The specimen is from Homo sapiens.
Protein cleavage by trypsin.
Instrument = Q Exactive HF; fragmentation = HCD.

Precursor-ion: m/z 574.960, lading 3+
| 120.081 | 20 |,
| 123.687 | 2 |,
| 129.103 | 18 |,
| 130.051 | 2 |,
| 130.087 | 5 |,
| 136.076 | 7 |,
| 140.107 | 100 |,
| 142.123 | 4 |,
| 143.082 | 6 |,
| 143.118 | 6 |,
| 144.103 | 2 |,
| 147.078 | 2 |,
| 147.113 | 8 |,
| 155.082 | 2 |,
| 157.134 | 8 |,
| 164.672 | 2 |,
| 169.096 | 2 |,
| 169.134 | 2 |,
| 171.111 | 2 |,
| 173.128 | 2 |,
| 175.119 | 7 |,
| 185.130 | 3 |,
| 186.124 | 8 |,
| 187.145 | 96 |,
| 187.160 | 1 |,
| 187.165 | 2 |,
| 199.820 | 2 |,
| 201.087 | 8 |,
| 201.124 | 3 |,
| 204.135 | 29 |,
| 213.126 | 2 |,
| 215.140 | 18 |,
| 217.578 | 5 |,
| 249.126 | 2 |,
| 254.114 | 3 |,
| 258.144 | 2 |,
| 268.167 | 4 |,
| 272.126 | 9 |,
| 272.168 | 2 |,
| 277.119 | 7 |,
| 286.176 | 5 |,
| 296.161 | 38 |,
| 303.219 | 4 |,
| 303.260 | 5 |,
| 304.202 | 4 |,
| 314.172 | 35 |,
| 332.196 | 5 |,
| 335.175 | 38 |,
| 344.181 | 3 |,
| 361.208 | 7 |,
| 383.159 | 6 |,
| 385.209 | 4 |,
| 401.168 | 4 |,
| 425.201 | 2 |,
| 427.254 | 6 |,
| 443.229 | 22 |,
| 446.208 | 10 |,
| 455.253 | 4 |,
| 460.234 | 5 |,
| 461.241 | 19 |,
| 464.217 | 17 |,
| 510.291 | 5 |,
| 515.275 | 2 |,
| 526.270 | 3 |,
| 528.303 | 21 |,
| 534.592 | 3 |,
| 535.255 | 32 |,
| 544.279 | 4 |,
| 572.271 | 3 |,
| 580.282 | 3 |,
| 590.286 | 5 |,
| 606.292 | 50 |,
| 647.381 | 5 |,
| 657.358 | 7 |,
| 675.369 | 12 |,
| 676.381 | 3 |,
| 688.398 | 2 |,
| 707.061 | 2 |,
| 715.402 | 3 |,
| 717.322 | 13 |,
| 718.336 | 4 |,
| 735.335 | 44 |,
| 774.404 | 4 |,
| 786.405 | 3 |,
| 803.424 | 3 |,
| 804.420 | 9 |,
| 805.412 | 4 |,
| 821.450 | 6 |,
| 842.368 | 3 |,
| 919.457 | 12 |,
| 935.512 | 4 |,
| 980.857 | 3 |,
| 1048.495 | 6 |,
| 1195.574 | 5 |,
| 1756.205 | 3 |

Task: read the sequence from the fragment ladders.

A precursor at m/z 574.960 with charge 3+ means a neutral mass of 1721.858 Da.

y series from the C-terminal end, starting value H2O + H+ (19.018):
y1 147.113: +128.095 = K
y2 204.135: +57.022 = G
y3 335.175: +131.040 = M
y4 464.217: +129.042 = E
y5 535.255: +71.038 = A
y6 606.292: +71.037 = A
y7 735.335: +129.043 = E
y? 919.457: +184.122 = a gap (could be A + L/I, in either order)
y? 1048.495: +129.038 = E
y? 1195.574: +147.079 = F
Last y ion to whole peptide (MH+): 527.29 = an unresolved gap

b fragments, read from the N-terminus, starting with one proton (1.007):
b2 215.140: +214.133 = a gap (could be L/I + T, in either order)
b3 344.181: +129.041 = E
b? 528.303: +184.122 = a gap (could be A + L/I, in either order)
b? 675.369: +147.066 = F
b? 804.420: +129.051 = E

From these steps alone: [214.133 Da]E[184.122 Da]FE[184.122 Da]EAAEMGK.

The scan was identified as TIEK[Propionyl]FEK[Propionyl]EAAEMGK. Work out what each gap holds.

TI weighs 214.132, for the gap of 214.133.
K[Propionyl] weighs 184.121, for the gap of 184.122.
K[Propionyl] weighs 184.121, for the gap of 184.122.
The whole peptide comes to 1721.855 Da, against 1721.858 measured.

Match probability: 90%
Fragment matches: a2 at 187.145, y6 at 606.292, y7 at 735.335, internal-EK[Propionyl]-H2O at 296.161, y3 at 335.175, internal-EK[Propionyl] at 314.172, y5 at 535.255, y2 at 204.135, internal-EK[Propionyl]F-H2O at 443.229, b4 at 528.303, imm(F) at 120.081, internal-EK[Propionyl]F at 461.241, y1-H2O at 129.103, b2 at 215.140, y4 at 464.217, y7-H2O at 717.322, y8 at 919.457, b5 at 675.369, y4-H2O at 446.208, internal-EAA at 272.126, b6 at 804.420, y1 at 147.113, y2-H2O at 186.124, internal-EA at 201.087, internal-FE at 277.119, b5-H2O at 657.358, y9 at 1048.495, internal-AA at 143.082, internal-IEK[Propionyl] at 427.254, internal-K[Propionyl]F at 332.196, y8²⁺ at 460.234, y1-NH3 at 130.087, y10 at 1195.574, internal-EK[Propionyl]FE at 590.286, a5 at 647.381, b4-H2O at 510.291, internal-EK[Propionyl]-CO at 286.176, internal-K[Propionyl]F-CO at 304.202, internal-K[Propionyl]EA at 385.209, internal-EAAE at 401.168, b6-H2O at 786.405, internal-EAA-H2O at 254.114, b3 at 344.181, internal-FE-CO at 249.126